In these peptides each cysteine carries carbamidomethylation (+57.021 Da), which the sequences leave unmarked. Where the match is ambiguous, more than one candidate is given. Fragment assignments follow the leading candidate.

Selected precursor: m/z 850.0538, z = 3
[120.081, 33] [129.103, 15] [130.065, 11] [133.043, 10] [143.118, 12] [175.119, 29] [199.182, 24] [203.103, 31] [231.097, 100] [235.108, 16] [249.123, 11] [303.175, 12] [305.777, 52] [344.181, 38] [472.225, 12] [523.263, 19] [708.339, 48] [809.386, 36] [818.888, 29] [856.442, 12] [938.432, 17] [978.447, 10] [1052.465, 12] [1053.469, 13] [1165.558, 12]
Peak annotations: 231.097 is b(2), 708.339 is y(6), 344.181 is b(3), 809.386 is y(7), 120.081 is imm F, 203.103 is a(2), 818.888 is y(15)^2+, 175.119 is y(1), 523.263 is y(4), 938.432 is y(8), 235.108 is internal FS, 1053.469 is y(9) 13C, 1052.465 is y(9), 303.175 is y(2), 472.225 is internal PGGIM(+15.99), 1165.558 is y(10), 133.043 is imm C(cam)
Match: TELFSSSCPGGIM(+15.99)LNETGQGYQR - confident, 98%
Mods: oxidation on M13
Formula: C106H166N30O39S2
Share of listed intensity explained: 76%
From protein: Apolipoprotein M (APOM, O95445)
Residues: 121-143
Protein's organism: Homo sapiens

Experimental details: Taxonomy: Homo sapiens. The sample: material: HDL from plasma; clinical group: healthy control (potential kidney donor). Proteins were cut into peptides with trypsin. Mass spectrometer used: Q Exactive.